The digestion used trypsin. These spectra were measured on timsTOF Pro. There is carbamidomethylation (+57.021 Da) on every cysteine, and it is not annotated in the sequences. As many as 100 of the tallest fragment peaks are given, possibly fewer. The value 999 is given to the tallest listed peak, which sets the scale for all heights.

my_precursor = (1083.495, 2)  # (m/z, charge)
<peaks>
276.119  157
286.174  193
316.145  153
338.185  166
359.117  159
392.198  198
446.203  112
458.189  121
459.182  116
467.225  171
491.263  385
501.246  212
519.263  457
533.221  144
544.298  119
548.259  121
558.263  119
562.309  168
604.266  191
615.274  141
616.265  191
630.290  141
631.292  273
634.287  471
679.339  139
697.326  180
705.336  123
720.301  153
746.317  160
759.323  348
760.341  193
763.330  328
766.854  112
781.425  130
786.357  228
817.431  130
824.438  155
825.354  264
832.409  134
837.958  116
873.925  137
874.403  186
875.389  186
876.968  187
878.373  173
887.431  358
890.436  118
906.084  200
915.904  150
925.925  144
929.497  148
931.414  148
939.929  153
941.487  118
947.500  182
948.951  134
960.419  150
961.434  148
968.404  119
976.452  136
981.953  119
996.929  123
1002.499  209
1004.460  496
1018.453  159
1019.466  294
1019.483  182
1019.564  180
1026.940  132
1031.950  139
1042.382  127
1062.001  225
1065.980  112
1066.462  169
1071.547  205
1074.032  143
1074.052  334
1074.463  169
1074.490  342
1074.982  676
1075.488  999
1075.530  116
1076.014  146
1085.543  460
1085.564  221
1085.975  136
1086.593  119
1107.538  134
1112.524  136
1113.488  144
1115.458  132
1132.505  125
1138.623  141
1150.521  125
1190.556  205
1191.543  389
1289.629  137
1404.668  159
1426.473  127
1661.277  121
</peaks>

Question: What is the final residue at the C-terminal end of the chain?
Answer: Arginine (R)

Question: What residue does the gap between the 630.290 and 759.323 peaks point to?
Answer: Difference 129.033, in line with glutamate (E) (residue mass 129.043).

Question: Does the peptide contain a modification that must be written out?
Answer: No, nothing to report.

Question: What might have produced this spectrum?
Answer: GTNFVDENVTAMKEYEYR
Probability: 99%

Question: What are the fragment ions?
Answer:
  1075.488 precursor-17(2+) 13C
  1074.982 precursor-17(2+)
  1004.460 y(16)(2+)
  634.287 b(6)
  519.263 b(5)
  491.263 a(5)
  887.431 y(6)
  759.323 y(5)
  1074.490 precursor-18(2+)
  763.330 b(7)
  501.246 b(5)-18
  1190.556 y(9)
  760.341 b(14)-17(2+)
  616.265 b(6)-18
  467.225 y(3)
  338.185 y(2)
  1018.453 y(7)
  630.290 y(4)
  1289.629 y(10)
  976.452 b(9)
  458.189 internal VDEN
  766.854 y(12)(2+)

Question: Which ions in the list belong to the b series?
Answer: b5, b6, b7 and b9.

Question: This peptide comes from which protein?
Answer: non-specific serine/threonine protein kinase (BJG266_LOCUS27653, A0A815TFI9, Adineta steineri), residues 1916 to 1933; the same sequence is also encoded elsewhere (other genes: 12).

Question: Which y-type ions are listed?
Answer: y2, y3, y4, y5, y6, y7, y9, y10, y12 and y16.